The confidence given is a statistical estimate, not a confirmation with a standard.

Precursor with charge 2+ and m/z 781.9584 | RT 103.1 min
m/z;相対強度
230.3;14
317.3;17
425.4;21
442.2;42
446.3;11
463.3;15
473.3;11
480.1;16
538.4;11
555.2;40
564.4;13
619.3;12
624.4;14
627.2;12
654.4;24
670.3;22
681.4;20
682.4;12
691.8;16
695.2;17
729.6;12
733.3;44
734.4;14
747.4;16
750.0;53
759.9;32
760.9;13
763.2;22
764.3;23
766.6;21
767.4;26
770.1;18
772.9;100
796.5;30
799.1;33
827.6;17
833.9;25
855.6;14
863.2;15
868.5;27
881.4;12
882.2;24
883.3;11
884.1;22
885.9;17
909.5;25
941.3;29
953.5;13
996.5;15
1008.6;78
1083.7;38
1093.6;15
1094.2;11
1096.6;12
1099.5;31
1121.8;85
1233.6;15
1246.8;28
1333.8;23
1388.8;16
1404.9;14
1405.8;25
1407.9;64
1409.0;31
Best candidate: (tmt)-SYSQTLVLPVAR
Confidence: firm, 99%
Calculated monoisotopic mass: 1561.9031 Da; Mass error: -0.5 ppm; Explained intensity: 40%; Bond coverage: 9 of 11; Organism: Paratrimastix pyriformis; Neutral mass: 1561.902 Da; Specificity: one end was not made by the enzyme
Fragment matches: precursor-H2O++ (772.9); b8 (1121.8); b7 (1008.6); y4 (442.2); y5 (555.2); y10 (1083.7); b5 (796.5); y11 (1246.8); y8 (868.5); y7 (767.4); b6 (909.5); y6 (654.4); b1 (317.3); b4 (695.2); b11 (1388.8); b2 (480.1); y9 (996.5); y5-NH3 (538.4)

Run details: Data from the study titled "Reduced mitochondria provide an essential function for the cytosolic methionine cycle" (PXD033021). Sample species: Paratrimastix pyriformis. Differential centrifugation fractions (9 pellets plus cytosol); SP3 trypsin digestion; TMT10plex labelling; pooled and high-pH reversed-phase fractionated into 8 fractions; nanoLC on 50 cm EASY-Spray column, Orbitrap Fusion SPS-MS3. Conditions of this sample: material: cells; tmt channels: differential centrifugation subcellular fractions (LOPIT). The protein sample was treated with trypsin for digestion. The fragmentation method was CID, and the measurements were made on Orbitrap Fusion. Fragment masses are of low resolution, good to about 0.5 m/z.